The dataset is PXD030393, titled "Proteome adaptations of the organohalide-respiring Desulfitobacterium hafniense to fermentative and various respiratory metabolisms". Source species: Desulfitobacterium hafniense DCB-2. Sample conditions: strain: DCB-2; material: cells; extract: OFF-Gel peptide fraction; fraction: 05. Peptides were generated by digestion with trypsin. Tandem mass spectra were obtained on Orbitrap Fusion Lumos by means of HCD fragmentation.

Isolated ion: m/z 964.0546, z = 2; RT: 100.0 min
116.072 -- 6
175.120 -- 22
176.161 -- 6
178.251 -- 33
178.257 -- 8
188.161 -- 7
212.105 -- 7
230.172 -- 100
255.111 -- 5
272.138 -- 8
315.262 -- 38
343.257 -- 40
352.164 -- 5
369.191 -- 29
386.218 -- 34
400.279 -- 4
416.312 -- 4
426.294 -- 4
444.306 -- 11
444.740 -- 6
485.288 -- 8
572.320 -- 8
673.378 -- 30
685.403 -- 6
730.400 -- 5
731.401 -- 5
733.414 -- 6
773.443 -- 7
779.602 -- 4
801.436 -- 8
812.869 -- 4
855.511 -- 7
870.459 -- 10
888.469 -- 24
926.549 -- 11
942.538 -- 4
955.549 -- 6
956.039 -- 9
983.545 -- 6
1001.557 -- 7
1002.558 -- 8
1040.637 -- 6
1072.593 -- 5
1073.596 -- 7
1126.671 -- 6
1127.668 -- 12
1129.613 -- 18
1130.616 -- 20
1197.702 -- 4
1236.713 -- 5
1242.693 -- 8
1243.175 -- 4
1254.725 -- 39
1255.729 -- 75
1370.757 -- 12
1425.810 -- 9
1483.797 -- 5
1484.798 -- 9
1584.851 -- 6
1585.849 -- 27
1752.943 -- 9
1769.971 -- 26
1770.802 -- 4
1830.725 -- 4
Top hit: [TMT6plex]-ITNDGASIAGIISVPNR
Confidence: secure
PTMs: a TMT 6/10/11-plex tag on the N-terminus | Formula: C80[13C]4H144N23[15N]O27 | Precursor error: +10.8 ppm | Matched intensity: 64% | Bonds covered: 14 of 16 | From protein: 60 kDa chaperonin (Dhaf_0719, B8FVZ7) | Species: Desulfitobacterium hafniense | Observed mass: 1926.095 Da
Assignments: 230.172 -> whole tag, 343.257 -> b1, 1254.725 -> y13, 315.262 -> a1, 386.218 -> y3, 673.378 -> b4, 369.191 -> y3-17, 888.469 -> b7, 175.120 -> y1, 1130.616 -> b10 13C, 1129.613 -> b10, 926.549 -> y9, 444.306 -> b2, 870.459 -> b7-18, 572.320 -> y5, 485.288 -> y4, 272.138 -> y2-17, 1242.693 -> b11, 801.436 -> b6, 1002.558 -> b8 13C, 212.105 -> int(PN), 855.511 -> y8, 1001.557 -> b8, 1073.596 -> b9 13C, 773.443 -> a6, 685.403 -> y6, 1126.671 -> y11, 1584.851 -> y16, 983.545 -> b8-18, 1072.593 -> b9, 1236.713 -> y13-18, 730.400 -> b5, 1483.797 -> y15, 1197.702 -> y12, 426.294 -> b2-18, 416.312 -> a2